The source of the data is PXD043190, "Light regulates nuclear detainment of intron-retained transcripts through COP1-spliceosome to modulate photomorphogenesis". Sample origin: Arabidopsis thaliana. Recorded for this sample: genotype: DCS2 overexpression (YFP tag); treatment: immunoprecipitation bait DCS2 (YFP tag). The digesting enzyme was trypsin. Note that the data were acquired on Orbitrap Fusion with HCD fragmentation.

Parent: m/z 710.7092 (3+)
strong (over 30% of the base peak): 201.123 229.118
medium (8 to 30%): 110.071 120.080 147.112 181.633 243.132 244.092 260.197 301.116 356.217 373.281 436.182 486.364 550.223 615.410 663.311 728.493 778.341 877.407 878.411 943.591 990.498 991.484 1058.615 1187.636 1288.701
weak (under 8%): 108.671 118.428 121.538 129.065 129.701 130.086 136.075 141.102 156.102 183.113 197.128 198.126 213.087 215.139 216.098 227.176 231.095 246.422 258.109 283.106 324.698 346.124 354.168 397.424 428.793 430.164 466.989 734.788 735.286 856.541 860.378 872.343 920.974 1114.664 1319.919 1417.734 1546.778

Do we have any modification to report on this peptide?
None to report.

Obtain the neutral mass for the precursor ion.
2129.106 Da, i.e. (m/z − 1.00728) × 3.

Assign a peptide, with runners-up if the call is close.
DILGSVGAETEDSQIELLLK
Match confidence: 99%
Other possibilities: -

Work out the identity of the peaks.
int(GA) at 129.065 | y1-NH3 at 130.086 | y1 at 147.112 | a2 at 201.123 | int(ET-H2O) at 213.087 | int(IE-CO) at 215.139 | int(SQ) at 216.098 | int(IL) at 227.176 | b2 at 229.118 | int(ET) at 231.095 | int(IE) at 243.132 | int(GAE) at 258.109 | y2 at 260.197 | int(TED) at 346.124 | int(IEL) at 356.217 | y3 at 373.281 | y4 at 486.364 | y5 at 615.410 | y6 at 728.493 | y7 at 856.541 | y8 at 943.591 | y9 at 1058.615 | y10 at 1187.636 | y11 at 1288.701 | y12 at 1417.734

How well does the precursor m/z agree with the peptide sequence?
Computed m/z 710.7107, giving -2.1 ppm error.

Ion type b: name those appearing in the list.
b2.

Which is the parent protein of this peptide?
Large ribosomal subunit protein P2z (RPP2A, P51407), residues 25 to 44; number of other genes with the same peptide: 1.

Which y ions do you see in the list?
y1, y2, y3, y4, y5, y6, y7, y8, y9, y10, y11 and y12.